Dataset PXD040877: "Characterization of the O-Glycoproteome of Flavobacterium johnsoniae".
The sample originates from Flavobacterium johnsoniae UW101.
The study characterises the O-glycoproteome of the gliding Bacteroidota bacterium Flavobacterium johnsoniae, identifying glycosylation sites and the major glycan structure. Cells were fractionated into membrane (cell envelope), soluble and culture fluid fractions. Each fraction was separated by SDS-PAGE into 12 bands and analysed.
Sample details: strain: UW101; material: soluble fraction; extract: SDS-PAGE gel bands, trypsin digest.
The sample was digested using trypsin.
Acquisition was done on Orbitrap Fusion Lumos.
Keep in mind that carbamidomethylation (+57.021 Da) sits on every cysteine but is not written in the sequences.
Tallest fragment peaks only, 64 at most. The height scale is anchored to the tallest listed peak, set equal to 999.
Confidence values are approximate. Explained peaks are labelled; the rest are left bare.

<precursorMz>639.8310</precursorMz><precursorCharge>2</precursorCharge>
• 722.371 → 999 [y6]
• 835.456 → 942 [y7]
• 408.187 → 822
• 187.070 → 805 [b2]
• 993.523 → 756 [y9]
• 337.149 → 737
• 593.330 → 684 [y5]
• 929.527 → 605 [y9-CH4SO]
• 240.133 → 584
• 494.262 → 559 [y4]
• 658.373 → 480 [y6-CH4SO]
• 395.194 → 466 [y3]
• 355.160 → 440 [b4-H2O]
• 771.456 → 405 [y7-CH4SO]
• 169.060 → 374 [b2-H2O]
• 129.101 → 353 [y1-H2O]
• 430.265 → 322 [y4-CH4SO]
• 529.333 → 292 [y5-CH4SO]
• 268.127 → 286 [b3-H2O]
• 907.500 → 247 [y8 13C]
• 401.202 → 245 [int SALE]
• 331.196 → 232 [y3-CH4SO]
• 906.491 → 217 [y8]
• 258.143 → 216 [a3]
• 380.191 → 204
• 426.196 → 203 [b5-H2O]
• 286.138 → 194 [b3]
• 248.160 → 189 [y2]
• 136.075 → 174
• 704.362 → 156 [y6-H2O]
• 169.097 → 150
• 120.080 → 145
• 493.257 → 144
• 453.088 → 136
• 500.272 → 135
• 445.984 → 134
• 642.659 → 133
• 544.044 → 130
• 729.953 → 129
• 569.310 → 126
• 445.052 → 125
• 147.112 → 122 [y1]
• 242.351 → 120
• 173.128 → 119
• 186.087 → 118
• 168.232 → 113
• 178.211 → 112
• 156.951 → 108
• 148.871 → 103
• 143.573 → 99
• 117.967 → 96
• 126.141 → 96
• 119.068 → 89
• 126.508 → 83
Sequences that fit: {"EGVSALEVVM(ox)TK": 0.99}
Modifications: oxidation on M10; Precursor error: -4.9 ppm; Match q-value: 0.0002; Taxon: Flavobacterium johnsoniae